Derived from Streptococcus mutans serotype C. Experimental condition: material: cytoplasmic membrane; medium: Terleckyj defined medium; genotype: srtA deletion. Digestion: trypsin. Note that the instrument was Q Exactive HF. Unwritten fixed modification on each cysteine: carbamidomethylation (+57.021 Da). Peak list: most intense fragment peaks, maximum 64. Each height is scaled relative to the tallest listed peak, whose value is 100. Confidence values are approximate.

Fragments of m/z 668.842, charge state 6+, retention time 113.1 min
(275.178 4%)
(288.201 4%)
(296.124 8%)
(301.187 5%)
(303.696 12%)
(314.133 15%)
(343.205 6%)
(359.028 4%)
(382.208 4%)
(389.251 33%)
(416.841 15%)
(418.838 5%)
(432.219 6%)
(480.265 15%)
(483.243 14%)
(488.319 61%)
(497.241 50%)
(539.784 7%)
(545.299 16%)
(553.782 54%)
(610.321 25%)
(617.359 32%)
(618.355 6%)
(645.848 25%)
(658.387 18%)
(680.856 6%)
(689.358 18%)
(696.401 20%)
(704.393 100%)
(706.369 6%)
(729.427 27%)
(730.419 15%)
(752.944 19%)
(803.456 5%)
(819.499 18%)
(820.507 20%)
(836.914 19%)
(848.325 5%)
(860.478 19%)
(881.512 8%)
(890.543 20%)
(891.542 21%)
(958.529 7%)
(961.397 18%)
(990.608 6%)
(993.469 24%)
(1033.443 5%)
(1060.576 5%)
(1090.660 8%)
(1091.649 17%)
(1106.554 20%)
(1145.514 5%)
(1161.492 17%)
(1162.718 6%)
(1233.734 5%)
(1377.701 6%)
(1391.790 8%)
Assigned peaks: y2 +IR = 288.201 | y3 +T = 389.251 | y4 +V = 488.319 | y5 +E = 617.359 | y6 +S = 704.393 | y7 +V = 803.456 | y8 +G = 860.478 | y10 +EA = 1060.576 | b3 +SVR = 343.205 | b4 +H = 480.265 | b6 +PE = 706.369 | b9 +TGE = 993.469 | b9 2+ = 497.241 | b10 +I = 1106.554 | b10 2+ = 553.782 | b11 2+ +I = 610.321 | b12 2+ +A = 645.848 | b13 +S = 1377.701 | b13 2+ = 689.358 | b13-NH3 2+ = 680.856 | b16-H2O 2+ = 836.914 | int. PDT-H2O = 296.124 | int. PDT = 314.133
Possible peptides:
#1 SVRHPETGEIIASPDTLITEDMAHYIAEAGVSEVTIR	high, 90%
Modified residues: none
Explained intensity: 59%
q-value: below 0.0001
Source protein: DNA-directed RNA polymerase subunit beta' (rpoC, Q8DS47)
Protein's organism: Streptococcus mutans
Precursor neutral mass: 4007.008 Da
Residues whose order the peaks leave open: S1-R3, P5-E6, T7-E9, P14-A27, E28-A29, I36-R37
Apparently also in the isolation window: VLADFAEATQDIAIIEQR (3+), giving y3 = 432.219 | y4 = 545.299 | y5 = 658.387 | y6 = 729.427